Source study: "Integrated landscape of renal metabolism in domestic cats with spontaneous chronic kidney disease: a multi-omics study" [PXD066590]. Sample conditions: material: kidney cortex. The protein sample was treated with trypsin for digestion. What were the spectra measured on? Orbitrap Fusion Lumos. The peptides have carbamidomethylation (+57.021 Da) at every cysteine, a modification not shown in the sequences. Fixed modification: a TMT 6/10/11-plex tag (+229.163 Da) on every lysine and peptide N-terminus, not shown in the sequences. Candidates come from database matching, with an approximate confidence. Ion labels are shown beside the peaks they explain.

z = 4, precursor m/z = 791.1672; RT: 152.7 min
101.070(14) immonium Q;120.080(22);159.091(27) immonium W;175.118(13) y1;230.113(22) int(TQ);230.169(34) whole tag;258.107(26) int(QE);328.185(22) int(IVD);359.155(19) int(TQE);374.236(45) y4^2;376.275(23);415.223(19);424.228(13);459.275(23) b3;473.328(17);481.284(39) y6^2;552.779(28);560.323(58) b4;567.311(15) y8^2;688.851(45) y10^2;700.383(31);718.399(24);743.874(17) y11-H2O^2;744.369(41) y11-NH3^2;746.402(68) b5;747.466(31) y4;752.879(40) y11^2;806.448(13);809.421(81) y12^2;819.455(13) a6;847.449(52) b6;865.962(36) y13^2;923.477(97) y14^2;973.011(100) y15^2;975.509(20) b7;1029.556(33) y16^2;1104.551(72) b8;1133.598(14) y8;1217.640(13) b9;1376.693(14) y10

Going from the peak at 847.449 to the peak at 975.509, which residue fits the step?
The residue matching the gap of 128.060 is glutamine (Q), residue mass 128.059.

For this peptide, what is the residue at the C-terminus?
R = arginine.

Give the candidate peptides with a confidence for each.
  AGTTWTQEIVDLIQNEGDVDKSQR	99%